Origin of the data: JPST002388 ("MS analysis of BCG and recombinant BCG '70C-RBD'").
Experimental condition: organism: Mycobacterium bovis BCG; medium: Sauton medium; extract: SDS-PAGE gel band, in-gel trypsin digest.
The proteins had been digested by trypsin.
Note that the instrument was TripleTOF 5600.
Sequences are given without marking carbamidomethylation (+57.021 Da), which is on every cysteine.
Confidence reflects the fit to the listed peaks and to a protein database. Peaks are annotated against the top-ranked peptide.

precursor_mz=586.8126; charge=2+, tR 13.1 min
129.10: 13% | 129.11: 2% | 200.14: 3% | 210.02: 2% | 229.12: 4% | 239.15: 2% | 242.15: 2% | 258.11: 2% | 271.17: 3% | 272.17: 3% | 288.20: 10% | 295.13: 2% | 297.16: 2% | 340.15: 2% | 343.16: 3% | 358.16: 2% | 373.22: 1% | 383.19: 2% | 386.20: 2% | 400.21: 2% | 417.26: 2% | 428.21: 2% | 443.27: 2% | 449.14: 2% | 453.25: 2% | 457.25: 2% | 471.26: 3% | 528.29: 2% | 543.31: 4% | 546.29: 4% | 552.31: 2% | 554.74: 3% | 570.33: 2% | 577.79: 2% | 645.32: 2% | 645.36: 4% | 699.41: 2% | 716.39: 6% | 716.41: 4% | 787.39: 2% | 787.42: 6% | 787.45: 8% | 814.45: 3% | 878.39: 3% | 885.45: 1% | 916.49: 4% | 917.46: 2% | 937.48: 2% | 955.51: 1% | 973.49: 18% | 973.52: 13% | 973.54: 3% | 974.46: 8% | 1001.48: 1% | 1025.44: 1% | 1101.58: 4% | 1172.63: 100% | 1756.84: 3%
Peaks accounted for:
129.11 R immonium
200.14 b2
229.12 b5++
239.15 b3-H2O
242.15 internal-AAV
258.11 internal-GEA
271.17 y2-NH3
288.20 y2
340.15 internal-VEE-H2O
358.16 internal-VEE
386.20 b4
400.21 y3-NH3
417.26 y3
457.25 b5
528.29 b6
546.29 y4
577.79 prec-H2O++
645.36 y5
716.39 y6
787.42 y7
885.45 b9
916.49 y8
955.51 y9-H2O
973.49 y9
1101.58 y10
1172.63 prec
Peptide candidates: {"AKGEAAVEEIR": "probable"}
Precursor mass error: -7.7 ppm
Intensity explained: 64%
Cleavages seen: 9 of 10
Measured neutral mass: 1171.611 Da